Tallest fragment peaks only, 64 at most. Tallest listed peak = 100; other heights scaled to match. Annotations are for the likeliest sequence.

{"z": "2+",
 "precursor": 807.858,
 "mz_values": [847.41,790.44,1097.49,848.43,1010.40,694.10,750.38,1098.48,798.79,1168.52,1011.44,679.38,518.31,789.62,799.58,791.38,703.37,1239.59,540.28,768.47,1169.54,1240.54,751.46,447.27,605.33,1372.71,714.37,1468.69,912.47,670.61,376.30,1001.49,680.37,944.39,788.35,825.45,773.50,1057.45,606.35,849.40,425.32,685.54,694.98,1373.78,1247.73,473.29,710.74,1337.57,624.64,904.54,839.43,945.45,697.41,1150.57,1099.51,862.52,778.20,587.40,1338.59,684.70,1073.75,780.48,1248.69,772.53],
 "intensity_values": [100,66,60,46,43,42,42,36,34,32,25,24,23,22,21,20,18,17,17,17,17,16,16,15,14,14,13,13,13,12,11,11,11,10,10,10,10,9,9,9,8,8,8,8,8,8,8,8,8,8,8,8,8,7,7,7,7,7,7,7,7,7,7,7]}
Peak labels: 376.30 b3+ | 425.32 y3+ | 447.27 b4+ | 518.31 b5+ | 540.28 y4+ | 587.40 b6-H2O+ | 605.33 b6+ | 694.10 y12++ | 703.37 y5+ | 750.38 y13++ or b7-H2O+ | 768.47 b7+ | 790.44 y6+ | 791.38 y6+ M+1 | 798.79 prec-H2O++ | 825.45 b8+ | 847.41 y7+ | 848.43 y7+ M+1 | 912.47 b9+ | 1010.40 y8+ | 1011.44 y8+ M+1 | 1057.45 b10-H2O+ | 1097.49 y9+ | 1098.48 y9+ M+1 | 1150.57 y10-H2O+ | 1168.52 y10+ | 1169.54 y10+ M+1 | 1239.59 y11+ | 1240.54 y11+ M+1 | 1337.57 b12+ | 1338.59 b12+ M+1 | 1468.69 b13+
Rank 1: DLFAASYGSYDFMK
Estimated confidence: almost certain
PTMs: none | Theoretical neutral mass: 1613.7072 Da | Explained intensity: 70% | Cleavages seen: 12 of 13 | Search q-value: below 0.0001 | Neutral mass: 1613.701 Da | Order not shown by the fragments: D1-L2

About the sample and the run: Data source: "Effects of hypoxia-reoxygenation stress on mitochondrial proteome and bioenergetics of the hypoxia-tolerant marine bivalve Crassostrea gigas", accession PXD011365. Organism(s): Magallana gigas. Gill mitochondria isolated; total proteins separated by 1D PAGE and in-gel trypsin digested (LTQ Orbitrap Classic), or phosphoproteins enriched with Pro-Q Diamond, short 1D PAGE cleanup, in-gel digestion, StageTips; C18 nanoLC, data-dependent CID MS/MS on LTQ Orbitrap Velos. Sample details: material: gill mitochondria; extract: phosphoprotein-enriched mitochondrial proteins. The digest was prepared with trypsin. Low-resolution MS/MS; allow 0.5 m/z on fragment masses.